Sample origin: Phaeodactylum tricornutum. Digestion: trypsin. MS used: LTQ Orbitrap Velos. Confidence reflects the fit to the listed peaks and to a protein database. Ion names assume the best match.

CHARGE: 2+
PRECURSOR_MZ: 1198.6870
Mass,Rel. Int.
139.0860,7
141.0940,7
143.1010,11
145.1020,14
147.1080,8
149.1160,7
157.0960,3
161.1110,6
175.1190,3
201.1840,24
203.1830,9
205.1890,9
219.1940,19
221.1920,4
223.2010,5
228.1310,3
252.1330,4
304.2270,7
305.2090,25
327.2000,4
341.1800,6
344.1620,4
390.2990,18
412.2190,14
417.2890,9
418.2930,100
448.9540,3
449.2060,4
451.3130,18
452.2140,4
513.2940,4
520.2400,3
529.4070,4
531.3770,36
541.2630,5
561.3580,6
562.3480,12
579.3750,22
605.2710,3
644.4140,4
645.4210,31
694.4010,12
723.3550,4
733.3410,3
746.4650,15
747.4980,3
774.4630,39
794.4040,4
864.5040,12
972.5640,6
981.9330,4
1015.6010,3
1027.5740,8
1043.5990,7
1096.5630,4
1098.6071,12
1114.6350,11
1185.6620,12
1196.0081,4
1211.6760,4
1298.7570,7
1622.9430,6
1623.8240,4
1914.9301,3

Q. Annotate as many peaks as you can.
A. {"y1 +K(itraq8)": 451.31, "y2 +Q": 579.38, "y3 +D": 694.40, "y5 +GL": 864.50, "y6 +Y": 1027.57, "y7 +A": 1098.61, "y8 +I": 1211.68, "b1 +(itraq8)-I": 418.29, "b2 +I": 531.38, "b3 +N": 645.42, "b4 +E": 774.46, "b6 +PT": 972.56, "b7 +A": 1043.60, "b8 +A": 1114.64, "b9 +A": 1185.66, "b10 +I": 1298.76, "y2-NH3": 562.35, "a1": 390.30, "a4": 746.47, "a7": 1015.60, "int. IN": 228.13, "int. AAAI": 327.20, "int. PTAA": 341.18, "int. PTAAA": 412.22, "cleaved tag": 305.21}

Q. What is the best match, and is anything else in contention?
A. (itraq8)-IINEPTAAAIAYGLDQK(itraq8) (confidence 0.99)

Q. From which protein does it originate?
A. Protein heat shock protein Hsp70 (HSP70A, B7FQ84), residues 174 to 190.

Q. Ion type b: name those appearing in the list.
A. b1, b2, b3, b4, b6, b7, b8, b9 and b10.

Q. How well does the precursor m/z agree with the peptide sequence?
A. Compared with the calculated m/z (1198.6859), the error amounts to +0.9 ppm.